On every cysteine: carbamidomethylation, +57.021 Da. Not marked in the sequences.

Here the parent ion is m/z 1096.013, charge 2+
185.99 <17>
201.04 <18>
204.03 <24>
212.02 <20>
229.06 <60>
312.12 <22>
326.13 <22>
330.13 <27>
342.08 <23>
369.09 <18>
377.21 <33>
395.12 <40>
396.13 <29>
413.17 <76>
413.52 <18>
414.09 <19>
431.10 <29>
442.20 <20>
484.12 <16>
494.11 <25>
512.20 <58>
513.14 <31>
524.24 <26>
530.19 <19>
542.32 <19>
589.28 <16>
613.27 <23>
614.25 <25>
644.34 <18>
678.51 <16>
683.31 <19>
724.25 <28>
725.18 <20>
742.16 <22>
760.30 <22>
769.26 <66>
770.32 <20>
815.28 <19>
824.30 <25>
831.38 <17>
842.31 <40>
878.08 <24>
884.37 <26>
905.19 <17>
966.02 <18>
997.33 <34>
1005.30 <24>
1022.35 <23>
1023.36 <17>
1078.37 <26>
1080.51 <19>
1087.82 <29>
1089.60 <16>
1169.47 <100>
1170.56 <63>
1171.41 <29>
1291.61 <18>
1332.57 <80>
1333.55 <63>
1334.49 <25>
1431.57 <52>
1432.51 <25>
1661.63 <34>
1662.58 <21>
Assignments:
a2 201.04
b2-NH3 212.02
b2 229.06
b3-H2O 312.12
b3 330.13
y3 377.21
b4-H2O 413.17
b4 431.10
b5-H2O 512.20
y4 524.24
b5 530.19
b6-H2O 613.27
b6-NH3 614.25
b7 760.30
y7 769.26
y7 M+1 770.32
a8 or y15++ 831.38
b8-NH3 842.31
y8 884.37
y9 997.33
b9-NH3 1005.30
b9 1022.35
b9 M+1 1023.36
y11 1169.47
y11 M+1 1170.56
y12 1332.57
y12 M+1 1333.55
y13 1431.57
y13 M+1 1432.51
y15 1661.63
y15 M+1 1662.58
Assignment: NNTTVTEVYGDIDSGTFTEK - high
Calculated monoisotopic mass: 2189.9964 Da | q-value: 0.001 | Order not shown by the fragments: T6-E7, G10-D11, S14-T16, T18-K20

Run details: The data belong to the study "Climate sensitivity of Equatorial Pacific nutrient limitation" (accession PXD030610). Surface-seawater microbial communities were sampled at five major sites along a tropical Pacific transect running from iron-limited to nitrogen-limited waters, alongside nutrient-addition bioassays and fluorescence measurements. The metaproteomes, focused on Prochlorococcus nutrient-stress and photosystem proteins, were compared across the iron-to-nitrogen limitation transition. Sample conditions: organism: marine plankton community; material: filtered near-surface seawater particles. Cleaved with trypsin. What were the spectra measured on? Orbitrap Fusion. Expect fragment mass errors of up to 0.5 m/z.